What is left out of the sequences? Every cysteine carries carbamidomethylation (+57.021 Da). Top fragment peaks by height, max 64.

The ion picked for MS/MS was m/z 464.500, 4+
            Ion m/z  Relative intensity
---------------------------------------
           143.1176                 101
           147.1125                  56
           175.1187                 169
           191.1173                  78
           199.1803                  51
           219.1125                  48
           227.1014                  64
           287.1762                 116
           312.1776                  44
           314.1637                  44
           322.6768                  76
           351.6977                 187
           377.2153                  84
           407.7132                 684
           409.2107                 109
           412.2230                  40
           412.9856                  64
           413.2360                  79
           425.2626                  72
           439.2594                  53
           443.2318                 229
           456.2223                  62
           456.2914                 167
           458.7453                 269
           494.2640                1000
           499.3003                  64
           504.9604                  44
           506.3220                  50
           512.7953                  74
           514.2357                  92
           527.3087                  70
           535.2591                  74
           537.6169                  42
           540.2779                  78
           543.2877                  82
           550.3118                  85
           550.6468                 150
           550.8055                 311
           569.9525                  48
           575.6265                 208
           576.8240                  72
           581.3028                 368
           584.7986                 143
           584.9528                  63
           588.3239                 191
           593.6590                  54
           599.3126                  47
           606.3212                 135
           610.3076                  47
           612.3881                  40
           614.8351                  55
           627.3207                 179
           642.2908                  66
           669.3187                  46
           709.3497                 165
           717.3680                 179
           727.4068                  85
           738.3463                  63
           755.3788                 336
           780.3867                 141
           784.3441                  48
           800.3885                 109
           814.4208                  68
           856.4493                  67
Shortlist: {"LNRQN[+0.9840]QIAVDEIRER": "40%", "LN[+0.9840]RQNQIAVDEIRER": "30%", "LNRQ[+0.9840]NQIAVDEIRER": "25%"}
Protein: Myeloperoxidase (MPO, P05164)
Residues: 557-571
Taxon: Homo sapiens
Measured neutral mass: 1853.971 Da
What each peak is for the first candidate: 494.2640 y8²⁺; 581.3028 y14³⁺; 755.3788 b6; 550.8055 y9²⁺; 458.7453 y7²⁺; 443.2318 y3-NH3; 351.6977 y5²⁺; 627.3207 b5; 175.1187 y1; 606.3212 y10-NH3²⁺; 287.1762 y4²⁺; 800.3885 y6-NH3; 409.2107 y6²⁺; 514.2357 int(NRQN[+0.9840]); 543.2877 y13³⁺; 814.4208 y13²⁺; 738.3463 b6-NH3; 614.8351 y10²⁺; 314.1637 b5²⁺

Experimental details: The biological source of the sample is Homo sapiens. The digestion used trypsin. Note that fragmentation was by HCD.